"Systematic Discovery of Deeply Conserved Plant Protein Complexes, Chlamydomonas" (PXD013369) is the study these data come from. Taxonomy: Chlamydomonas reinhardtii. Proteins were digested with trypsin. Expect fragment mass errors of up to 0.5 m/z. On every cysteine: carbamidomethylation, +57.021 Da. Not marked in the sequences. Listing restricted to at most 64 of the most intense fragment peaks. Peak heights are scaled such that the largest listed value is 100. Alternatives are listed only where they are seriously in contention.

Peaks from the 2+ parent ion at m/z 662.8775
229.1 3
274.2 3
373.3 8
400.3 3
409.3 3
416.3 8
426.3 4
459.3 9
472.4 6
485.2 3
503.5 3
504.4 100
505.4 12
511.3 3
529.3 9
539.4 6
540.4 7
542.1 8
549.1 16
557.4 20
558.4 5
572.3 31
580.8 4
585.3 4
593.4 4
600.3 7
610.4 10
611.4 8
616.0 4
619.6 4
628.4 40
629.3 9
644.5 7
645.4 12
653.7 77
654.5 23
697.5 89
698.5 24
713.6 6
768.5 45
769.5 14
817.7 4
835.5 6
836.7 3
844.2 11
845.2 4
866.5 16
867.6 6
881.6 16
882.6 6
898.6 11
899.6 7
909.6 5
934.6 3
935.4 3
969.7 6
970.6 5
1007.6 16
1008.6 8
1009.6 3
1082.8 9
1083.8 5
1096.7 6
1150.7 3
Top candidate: VESQLAPALLQR
Probability correct: 0.99
Other possibilities: none
Formula: C58H101N17O18
Matched intensity: 51%
Bond coverage: 6 of 11
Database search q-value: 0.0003
Order not fixed by the main ion series: V1-E2, S3-Q4, P7-L9, L10-Q11
Identified fragments: 697.5 y(6); 768.5 y(7); 881.6 y(8); 1096.7 y(10); 549.1 y(10)^2; 229.1 b(2); 557.4 b(5); 628.4 b(6); 909.6 b(9); 1150.7 b(11); 511.3 y(4)-H2O; 426.3 b(4)-H2O; 539.4 b(5)-H2O; 540.4 b(5)-NH3; 610.4 b(6)-H2O; 529.3 y(4) or a(5); 653.7 prec-H2O^2; 558.4 b(5)+i; 629.3 b(6)+i; 698.5 y(6)+i; 769.5 y(7)+i; 882.6 y(8)+i